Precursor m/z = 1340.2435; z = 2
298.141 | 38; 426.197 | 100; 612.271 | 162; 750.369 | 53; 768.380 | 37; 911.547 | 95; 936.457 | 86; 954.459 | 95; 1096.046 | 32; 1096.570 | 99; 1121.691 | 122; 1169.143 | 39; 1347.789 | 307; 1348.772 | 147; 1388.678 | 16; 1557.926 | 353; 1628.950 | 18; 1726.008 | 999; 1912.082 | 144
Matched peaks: 911.547: y9 | 1121.691: y11 +PL | 1347.789: y13 +PE | 1557.926: y15 +PL | 1628.950: y16 +A | 1726.008: y17 +P | 1912.082: y18 +W | 1169.143: y22 2+ | 768.380: b8 | 954.459: b9 +W | 750.369: b8-H2O | 936.457: b9-H2O | 298.141: internal PAE | 426.197: internal PAEQ | 612.271: internal PAEQW
Shortlist:
* AASLPAEQWPAPLPEPLPIEAAGLLK 0.45
* AASLPAEQWPAPLPEPLPIEAAGILK 0.45
Mass alone cannot separate the I and L versions.

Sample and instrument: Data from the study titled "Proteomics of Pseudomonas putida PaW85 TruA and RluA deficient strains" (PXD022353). Sample source (organism): Pseudomonas putida KT2440. Recorded for this sample: strain: PaW85 (KT2440 isogenic); material: whole cells; genotype: wild type; medium: M9 glucose + casamino acids; time: mid-log phase. enzyme=trypsin. MS/MS acquired on LTQ Orbitrap XL.